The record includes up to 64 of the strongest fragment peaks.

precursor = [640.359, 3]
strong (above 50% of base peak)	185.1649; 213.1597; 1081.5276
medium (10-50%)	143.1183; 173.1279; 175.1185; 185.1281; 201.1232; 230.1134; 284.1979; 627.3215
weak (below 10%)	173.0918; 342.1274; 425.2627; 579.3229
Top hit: LVALVTAGIPDEISDHLR - 90%
Modifications: none; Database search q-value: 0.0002; Precursor neutral mass: 1918.055 Da; Stretches of unproven order: L1-V2, L4-I9, P10-I13, S14-D15, H16-L17
Labelled peaks:
1081.53,y_9
185.16,a_2
213.16,b_2
284.20,b_3
173.13,internal VT-CO
201.12,internal VT
175.12,y_1
230.11,internal TAG
185.13,internal AL
627.32,y_5
425.26,y_3
342.13,internal PDE
173.09,internal TA

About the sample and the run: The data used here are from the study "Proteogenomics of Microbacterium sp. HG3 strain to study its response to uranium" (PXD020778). organism=Microbacterium sp. Sample conditions: strain: HG3. Digestion was done with trypsin. What were the spectra measured on? Q Exactive HF.